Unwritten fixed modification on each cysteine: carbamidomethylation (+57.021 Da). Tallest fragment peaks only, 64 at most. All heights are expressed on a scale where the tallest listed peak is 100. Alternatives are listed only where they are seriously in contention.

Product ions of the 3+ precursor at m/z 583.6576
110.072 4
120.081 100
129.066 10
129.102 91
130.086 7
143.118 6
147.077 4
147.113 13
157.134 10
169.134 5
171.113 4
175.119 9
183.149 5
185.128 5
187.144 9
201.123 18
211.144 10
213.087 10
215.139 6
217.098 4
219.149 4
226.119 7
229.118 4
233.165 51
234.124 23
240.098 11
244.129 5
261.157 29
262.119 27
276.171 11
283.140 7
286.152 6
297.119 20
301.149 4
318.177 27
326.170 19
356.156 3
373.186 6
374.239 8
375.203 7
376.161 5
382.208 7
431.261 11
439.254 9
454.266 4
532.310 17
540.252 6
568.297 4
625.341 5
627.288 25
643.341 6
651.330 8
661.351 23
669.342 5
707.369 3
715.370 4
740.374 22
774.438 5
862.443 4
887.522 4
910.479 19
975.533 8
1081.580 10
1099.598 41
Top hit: LFNFKPDLIETIGNK
Reliability: 0.99
Chemical formula: C82H129N19O23 | Monoisotopic mass: 1747.9509 Da | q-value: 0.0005 | Organism: Spodoptera frugiperda
Explained peaks: 120.081 [imm(F)], 129.102 [y1-H2O], 130.086 [y1-NH3], 143.118 [int(IG-CO)], 147.113 [y1], 171.113 [int(IG)], 187.144 [int(TI-CO)], 201.123 [int(DL-CO)], 213.087 [int(PD)], 215.139 [int(TI)], 229.118 [int(DL)], 233.165 [a2], 234.124 [int(FN-CO)], 244.129 [y2-NH3], 261.157 [b2], 262.119 [int(FN)], 276.171 [int(FK)], 301.149 [y3-NH3], 318.177 [y3], 326.170 [int(PDL)], 375.203 [b3], 431.261 [y4], 439.254 [int(PDLI)], 454.266 [int(KPDL)], 532.310 [y5], 568.297 [int(PDLIE)], 643.341 [y6-H2O], 661.351 [y6], 669.342 [int(PDLIET)], 774.438 [y7], 862.443 [b7], 887.522 [y8], 975.533 [b8], 1081.580 [y10-H2O], 1099.598 [y10]

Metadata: Species in the dataset: Spodoptera frugiperda and Trichoplusia ni. Conditions of this sample: strain: Sf21; material: cells; extract: tryptic peptides, high pH reversed-phase prefractionated; method: MaxQuant Andromeda peak list, HCD FTMS. Peptides were produced with trypsin as the protease. Where isotope peaks gave a fragment's charge, it was converted to its singly charged m/z.